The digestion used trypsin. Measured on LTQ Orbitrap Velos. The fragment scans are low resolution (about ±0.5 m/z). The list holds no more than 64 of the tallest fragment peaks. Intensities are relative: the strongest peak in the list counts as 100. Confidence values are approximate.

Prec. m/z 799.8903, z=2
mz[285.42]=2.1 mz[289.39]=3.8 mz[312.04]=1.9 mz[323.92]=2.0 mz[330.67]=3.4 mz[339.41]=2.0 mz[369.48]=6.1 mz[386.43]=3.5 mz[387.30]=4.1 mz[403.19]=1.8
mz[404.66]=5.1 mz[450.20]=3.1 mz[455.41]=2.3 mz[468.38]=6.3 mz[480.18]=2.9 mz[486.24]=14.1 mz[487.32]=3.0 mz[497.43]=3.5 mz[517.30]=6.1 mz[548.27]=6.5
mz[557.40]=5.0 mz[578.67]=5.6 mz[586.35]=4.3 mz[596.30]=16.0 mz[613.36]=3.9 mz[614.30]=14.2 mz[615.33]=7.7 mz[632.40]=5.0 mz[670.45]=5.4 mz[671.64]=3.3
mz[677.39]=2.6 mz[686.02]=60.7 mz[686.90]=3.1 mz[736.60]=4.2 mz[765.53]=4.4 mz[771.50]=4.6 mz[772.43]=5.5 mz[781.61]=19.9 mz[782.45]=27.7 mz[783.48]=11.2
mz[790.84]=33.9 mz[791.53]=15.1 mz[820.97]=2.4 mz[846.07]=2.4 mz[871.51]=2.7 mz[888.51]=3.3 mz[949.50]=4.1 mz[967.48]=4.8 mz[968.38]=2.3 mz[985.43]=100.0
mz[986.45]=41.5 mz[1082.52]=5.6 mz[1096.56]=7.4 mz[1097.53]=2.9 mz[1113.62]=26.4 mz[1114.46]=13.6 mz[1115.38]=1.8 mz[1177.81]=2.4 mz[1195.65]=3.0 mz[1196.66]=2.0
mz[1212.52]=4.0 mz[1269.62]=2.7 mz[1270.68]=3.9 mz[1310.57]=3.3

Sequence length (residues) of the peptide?
It contains 14 residues.

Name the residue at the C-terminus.
Arginine (R).

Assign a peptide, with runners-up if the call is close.
VETGVQPQQDLDNR
How sure: 99%

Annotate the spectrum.
b5-18 = 468.38; b5 = 486.24; b5 isotope = 487.32; y4 = 517.30; y9^2 = 557.40; a6 = 586.35; b6-18 = 596.30; b6 = 614.30; y5 = 632.40; y12^2 = 686.02; precursor-18^2 = 790.84; y7 = 888.51; b9-18 = 949.50; y8 = 985.43; y8 isotope = 986.45; b10 = 1082.52; y9-17 = 1096.56; y9-17 isotope = 1097.53; y9 = 1113.62; y9 isotope = 1114.46; y10 = 1212.52; y11 = 1269.62; b12 = 1310.57

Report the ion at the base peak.
At m/z 985.43: y8, corresponding to the last 8 residues (PQQDLDNR), charge 1+.